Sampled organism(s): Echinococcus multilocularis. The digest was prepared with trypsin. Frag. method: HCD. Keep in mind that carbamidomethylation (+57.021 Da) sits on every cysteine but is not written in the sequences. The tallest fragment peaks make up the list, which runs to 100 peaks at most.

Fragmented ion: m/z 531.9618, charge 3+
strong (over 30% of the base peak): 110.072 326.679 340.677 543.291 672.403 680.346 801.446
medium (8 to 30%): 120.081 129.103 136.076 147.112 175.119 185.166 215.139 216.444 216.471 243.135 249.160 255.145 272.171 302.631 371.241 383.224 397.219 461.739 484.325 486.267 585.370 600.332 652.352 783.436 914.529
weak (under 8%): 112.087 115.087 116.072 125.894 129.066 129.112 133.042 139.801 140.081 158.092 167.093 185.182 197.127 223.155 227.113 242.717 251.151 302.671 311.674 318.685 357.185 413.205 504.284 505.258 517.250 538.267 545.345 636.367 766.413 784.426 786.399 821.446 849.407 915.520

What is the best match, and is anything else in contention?
1. SRIEGHLESTIVPR [0.99]

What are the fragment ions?
110.072 -> H immonium; 112.087 -> R-17 immonium; 129.112 -> R immonium; 158.092 -> y1-17; 175.119 -> y1; 197.127 -> internal VP; 215.139 -> internal TI; 223.155 -> internal HL-28; 227.113 -> b2-17; 243.135 -> internal IE; 251.151 -> internal HL; 255.145 -> y2-17; 272.171 -> y2; 340.677 -> b6^2; 371.241 -> y3; 397.219 -> b7^2; 461.739 -> b8^2; 484.325 -> y4; 486.267 -> b4; 505.258 -> b9^2; 543.291 -> b5; 585.370 -> y5; 652.352 -> a6; 672.403 -> y6; 680.346 -> b6; 783.436 -> y7-18; 784.426 -> y7-17; 801.446 -> y7; 914.529 -> y8

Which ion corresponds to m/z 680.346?
m/z: 680.346 | Ion: b6 | Description: the first 6 residues (SRIEGH), charge 1+

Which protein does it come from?
Armadillo type fold (EmuJ_000222600, A0A087W110), residues 654 to 667.

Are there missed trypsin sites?
The peptide has 1, after R2.

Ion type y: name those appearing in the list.
y1, y2, y3, y4, y5, y6, y7 and y8.